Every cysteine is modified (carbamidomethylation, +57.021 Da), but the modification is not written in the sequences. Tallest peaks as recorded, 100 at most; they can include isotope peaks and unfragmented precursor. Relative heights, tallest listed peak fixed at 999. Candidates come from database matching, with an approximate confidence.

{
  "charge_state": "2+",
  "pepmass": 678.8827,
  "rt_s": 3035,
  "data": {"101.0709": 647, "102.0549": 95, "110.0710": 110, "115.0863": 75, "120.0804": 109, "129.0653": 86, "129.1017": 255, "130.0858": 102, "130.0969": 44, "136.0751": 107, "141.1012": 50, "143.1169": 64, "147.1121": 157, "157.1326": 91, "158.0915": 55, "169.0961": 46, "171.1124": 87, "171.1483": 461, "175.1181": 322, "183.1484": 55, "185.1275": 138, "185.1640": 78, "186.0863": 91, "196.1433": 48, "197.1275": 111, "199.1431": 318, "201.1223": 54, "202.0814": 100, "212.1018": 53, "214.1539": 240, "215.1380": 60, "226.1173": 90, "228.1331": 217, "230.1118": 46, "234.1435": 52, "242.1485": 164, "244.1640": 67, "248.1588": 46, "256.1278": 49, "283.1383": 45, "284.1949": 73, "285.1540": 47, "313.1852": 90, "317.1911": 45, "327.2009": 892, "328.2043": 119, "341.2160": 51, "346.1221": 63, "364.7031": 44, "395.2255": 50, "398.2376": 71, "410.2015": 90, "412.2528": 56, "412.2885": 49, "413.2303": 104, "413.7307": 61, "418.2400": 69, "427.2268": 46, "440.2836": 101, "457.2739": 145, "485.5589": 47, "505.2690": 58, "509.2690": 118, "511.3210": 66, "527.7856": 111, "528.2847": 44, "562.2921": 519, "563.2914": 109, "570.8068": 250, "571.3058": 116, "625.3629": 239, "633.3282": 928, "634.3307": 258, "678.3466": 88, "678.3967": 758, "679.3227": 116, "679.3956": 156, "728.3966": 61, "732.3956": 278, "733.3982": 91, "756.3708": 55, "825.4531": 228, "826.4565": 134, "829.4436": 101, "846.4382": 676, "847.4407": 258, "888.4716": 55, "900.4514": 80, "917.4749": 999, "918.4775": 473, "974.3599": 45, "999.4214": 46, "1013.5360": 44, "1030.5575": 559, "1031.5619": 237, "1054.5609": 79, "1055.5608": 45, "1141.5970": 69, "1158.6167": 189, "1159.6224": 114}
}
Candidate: VVQIANVAGSTAAR - 99%
Modified residues: none; Formula: C57H101N19O19; Share of listed intensity explained: 69%; Cleavages seen: 11 of 13; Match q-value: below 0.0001; From protein: Uncharacterized LOC115573344 (apol1, A0A671WG68); Residues: 926-939; Species: Sparus aurata; Residues the ladder does not order: none
Annotation: 175.1181: y1; 317.1911: y3; 418.2400: y4; 505.2690: y5; 562.2921: y6; 633.3282: y7; 732.3956: y8; 846.4382: y9; 917.4749: y10; 1030.5575: y11; 1158.6167: y12; 199.1431: b2; 327.2009: b3; 440.2836: b4; 511.3210: b5; 625.3629: b6; 158.0915: y1-NH3; 900.4514: y10-NH3; 1013.5360: y11-NH3; 1141.5970: y12-NH3; 570.8068: y12-H2O^2; 171.1483: a2; 412.2885: a4; 129.0653: int AG; 143.1169: int VA-CO; 157.1326: int IA-CO; 171.1124: int VA; 185.1275: int IA; 186.0863: int AN; 214.1539: int QI-CO; 228.1331: int VQ; 242.1485: int QI; 285.1540: int ANV; 313.1852: int QIA; 341.2160: int VQI; 398.2376: int IANV; 412.2528: int VQIA; 427.2268: int QIAN; 101.0709: Q immonium; 328.2043: b3 13C; 563.2914: y6 13C; 571.3058: y12-H2O^2 13C; 634.3307: y7 13C; 733.3982: y8 13C; 847.4407: y9 13C; 918.4775: y10 13C; 1031.5619: y11 13C; 1159.6224: y12 13C

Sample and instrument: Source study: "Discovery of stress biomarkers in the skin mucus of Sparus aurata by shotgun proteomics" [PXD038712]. The biological source of the sample is Sparus aurata. Recorded for this sample: material: skin mucus; treatment: hypoxia. Digestion protease: trypsin. Data acquired on Q Exactive.